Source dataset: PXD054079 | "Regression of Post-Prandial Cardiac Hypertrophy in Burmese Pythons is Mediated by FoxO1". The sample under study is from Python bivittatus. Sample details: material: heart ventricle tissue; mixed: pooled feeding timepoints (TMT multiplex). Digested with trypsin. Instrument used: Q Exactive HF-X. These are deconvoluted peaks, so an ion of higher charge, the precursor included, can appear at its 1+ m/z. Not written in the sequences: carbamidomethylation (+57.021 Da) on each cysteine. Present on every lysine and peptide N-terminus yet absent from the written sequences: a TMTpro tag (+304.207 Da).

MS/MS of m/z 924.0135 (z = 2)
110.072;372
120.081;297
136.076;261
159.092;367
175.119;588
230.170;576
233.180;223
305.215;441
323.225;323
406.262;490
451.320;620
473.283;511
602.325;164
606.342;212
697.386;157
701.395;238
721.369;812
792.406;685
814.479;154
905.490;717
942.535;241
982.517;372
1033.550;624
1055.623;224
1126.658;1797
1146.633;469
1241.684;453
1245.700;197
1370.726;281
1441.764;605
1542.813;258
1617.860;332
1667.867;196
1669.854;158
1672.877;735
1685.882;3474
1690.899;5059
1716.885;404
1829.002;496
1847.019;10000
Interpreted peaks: 175.12 -> y1 +R, 473.28 -> y4 +QVA, 602.33 -> y5 +E, 701.40 -> y6 +V, 814.48 -> y7 +I, 942.54 -> y8 +Q, 1055.62 -> y9 +L, 1126.66 -> y10 +A, 1241.68 -> y11 +D, 1370.73 -> y12 +E, 1441.76 -> y13 +A, 406.26 -> b1 +T, 606.34 -> b3 +AE, 721.37 -> b4 +D, 792.41 -> b5 +A, 905.49 -> b6 +L, 1033.55 -> b7 +Q, 1146.63 -> b8 +I, 1245.70 -> b9 +V, 1847.02 -> precursor, 305.22 -> tag ion
First choice: TAEDALQIVEQVAR - 99%
Calculated mass: 1846.0121 Da | Mass error: +0.2 ppm | Explained intensity: 58% | Protein's organism: Python bivittatus | Order taken from the database: Q11-A13